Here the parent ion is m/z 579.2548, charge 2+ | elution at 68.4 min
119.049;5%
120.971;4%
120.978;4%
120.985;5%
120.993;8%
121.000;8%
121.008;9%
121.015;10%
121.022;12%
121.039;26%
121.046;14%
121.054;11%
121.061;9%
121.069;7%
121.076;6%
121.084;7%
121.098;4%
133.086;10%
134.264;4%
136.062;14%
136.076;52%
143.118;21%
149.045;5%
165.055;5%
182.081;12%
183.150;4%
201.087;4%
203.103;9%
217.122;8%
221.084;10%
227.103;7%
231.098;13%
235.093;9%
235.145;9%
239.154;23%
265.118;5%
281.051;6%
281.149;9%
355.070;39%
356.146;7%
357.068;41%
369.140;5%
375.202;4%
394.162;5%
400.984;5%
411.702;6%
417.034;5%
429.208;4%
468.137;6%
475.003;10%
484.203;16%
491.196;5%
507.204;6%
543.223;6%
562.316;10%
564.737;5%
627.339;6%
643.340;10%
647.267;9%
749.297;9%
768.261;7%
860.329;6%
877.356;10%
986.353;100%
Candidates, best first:
1. TEYPEEQYV (95%)
Theoretical neutral mass: 1156.4924 Da; Precursor error: +2.3 ppm; Bond coverage: 4 of 8; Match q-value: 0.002; Protein: Huntingtin (HTT, P42858); Position in protein: 742-750; Protein's organism: Homo sapiens; Measured neutral mass: 1156.495 Da; Stretches of unproven order: T1-E2, P4-E6, Y8-V9
Fragment ions:
imm. Y 136.076
a2 203.103
b2 231.098
y2 281.149
b3 394.162
b6 749.297
b7-NH3 860.329
b7 877.356

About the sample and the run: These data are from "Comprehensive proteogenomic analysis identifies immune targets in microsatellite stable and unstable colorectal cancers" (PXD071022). Species sampled: Homo sapiens. Conditions of this sample: material: primary tumor tissue (large intestine); clinical group: mucinous adenocarcinoma; extract: HLA class I peptides (W6/32 immunoprecipitation). The peptides under study were measured in the absence of a protease digestion step. The mass spectrometer was Orbitrap Ascend.